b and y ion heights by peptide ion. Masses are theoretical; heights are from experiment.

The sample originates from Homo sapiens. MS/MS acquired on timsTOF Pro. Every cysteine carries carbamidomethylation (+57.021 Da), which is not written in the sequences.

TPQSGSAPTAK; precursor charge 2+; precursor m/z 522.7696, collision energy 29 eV
(416.250,72) "y4"
(574.320,65) "y6"
(631.341,43) "y7"
(718.373,100) "y8"
(846.432,62) "y9"

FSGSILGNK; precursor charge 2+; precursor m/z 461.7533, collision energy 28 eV
(235.108,15) "b2"
(261.156,26) "y2"
(292.129,19) "b3"
(318.177,37) "y3"
(379.161,8) "b4"
(431.261,38) "y4"
(492.245,20) "b5"
(544.345,21) "y5"
(631.377,67) "y6"
(688.399,100) "y7"
(775.431,71) "y8"

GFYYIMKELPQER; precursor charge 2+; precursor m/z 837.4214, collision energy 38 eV
(368.160,68) "b3"
(432.220,32) "y3"
(529.273,28) "y4"
(531.224,90) "b4"
(642.357,100) "y5"
(644.308,59) "b5"
(771.400,72) "y6"
(775.348,68) "b6"
(1032.486,50) "b8"
(1145.570,19) "b9"